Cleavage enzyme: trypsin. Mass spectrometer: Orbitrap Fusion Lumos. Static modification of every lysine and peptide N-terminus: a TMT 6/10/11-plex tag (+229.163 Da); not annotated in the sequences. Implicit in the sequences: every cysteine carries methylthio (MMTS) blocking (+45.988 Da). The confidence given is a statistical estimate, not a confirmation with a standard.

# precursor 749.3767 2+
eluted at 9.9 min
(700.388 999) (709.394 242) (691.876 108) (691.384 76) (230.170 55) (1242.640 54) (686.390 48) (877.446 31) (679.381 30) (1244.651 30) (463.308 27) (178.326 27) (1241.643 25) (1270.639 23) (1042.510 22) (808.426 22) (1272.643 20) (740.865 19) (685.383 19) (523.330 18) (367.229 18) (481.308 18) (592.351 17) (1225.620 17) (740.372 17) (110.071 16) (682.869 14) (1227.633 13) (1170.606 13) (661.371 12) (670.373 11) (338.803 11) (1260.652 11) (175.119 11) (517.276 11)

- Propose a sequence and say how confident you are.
  HRS[+79.9663]ESESK
Estimated confidence: high
Also possible: HRSES[+79.9663]ESK [very low]
Localization is not certain.

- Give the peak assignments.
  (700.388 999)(precursor-H3PO4^2+) (709.394 242)(n/a) (691.876 108)(n/a) (691.384 76)(n/a) (230.170 55)(tag ion) (1242.640 54)(n/a) (686.390 48)(n/a) (877.446 31)(y6-H3PO4) (679.381 30)(y4) (1244.651 30)(n/a) (463.308 27)(y2) (178.326 27)(n/a) (1241.643 25)(n/a) (1270.639 23)(n/a) (1042.510 22)(n/a) (808.426 22)(y5) (1272.643 20)(n/a) (740.865 19)(precursor-NH3^2+) (685.383 19)(n/a) (523.330 18)(b2) (367.229 18)(b1) (481.308 18)(n/a) (592.351 17)(y3) (1225.620 17)(n/a) (740.372 17)(precursor-H2O^2+) (110.071 16)(immonium H) (682.869 14)(n/a) (1227.633 13)(n/a) (1170.606 13)(n/a) (661.371 12)(y4-H2O) (670.373 11)(n/a) (338.803 11)(n/a) (1260.652 11)(n/a) (175.119 11)(n/a) (517.276 11)(y7-H3PO4^2+)

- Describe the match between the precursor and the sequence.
  Since the calculated m/z is 749.3768, the error works out to -0.1 ppm.